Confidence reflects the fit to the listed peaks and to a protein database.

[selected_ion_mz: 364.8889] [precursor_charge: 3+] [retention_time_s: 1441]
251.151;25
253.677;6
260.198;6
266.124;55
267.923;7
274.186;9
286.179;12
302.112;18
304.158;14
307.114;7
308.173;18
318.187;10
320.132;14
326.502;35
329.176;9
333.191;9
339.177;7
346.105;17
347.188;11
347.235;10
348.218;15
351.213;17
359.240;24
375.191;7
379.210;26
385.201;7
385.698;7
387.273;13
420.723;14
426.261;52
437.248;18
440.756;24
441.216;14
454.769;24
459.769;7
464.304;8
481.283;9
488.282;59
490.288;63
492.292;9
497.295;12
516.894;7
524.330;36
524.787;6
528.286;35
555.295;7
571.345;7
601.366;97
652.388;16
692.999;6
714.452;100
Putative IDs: {"LAGHLIELAR": "firm, 99%"}
Mods: none
Molecular formula: C49H85N15O13
Share of listed intensity explained: 56%
Bonds covered: 8 of 9
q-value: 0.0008
Source protein: Non-ribosomal peptide synthetase/polyketide synthase (MXAN_3779, Q1D5W2)
Location: 9114-9123
Protein's organism: Myxococcus xanthus
Peaks accounted for: int. HL 251.151; int. AGH 266.124; int. GHL 308.173; a4 351.213; y3 359.240; b4 379.210; y7++ 426.261; y8++ 454.769; b9++ 459.769; y9-H2O++ 481.283; y4 488.282; y9++ 490.288; b5 492.292; y5 601.366; y6 714.452

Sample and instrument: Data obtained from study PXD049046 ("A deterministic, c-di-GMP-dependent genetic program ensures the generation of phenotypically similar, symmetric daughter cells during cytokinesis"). Species of origin: Myxococcus xanthus. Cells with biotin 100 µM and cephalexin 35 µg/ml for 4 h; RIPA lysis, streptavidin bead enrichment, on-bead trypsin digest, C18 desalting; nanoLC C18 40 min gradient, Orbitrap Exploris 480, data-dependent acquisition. Sample conditions: material: cells; treatment: biotin 100 µM and cephalexin 35 µg/ml; time: 4 h; medium: 1% CTT liquid medium; extract: streptavidin enrichment of biotinylated proteins, on-bead tryptic digest. The peptides result from digestion with trypsin. Fragmentation was carried out by HCD, with Orbitrap Exploris 480 as the instrument.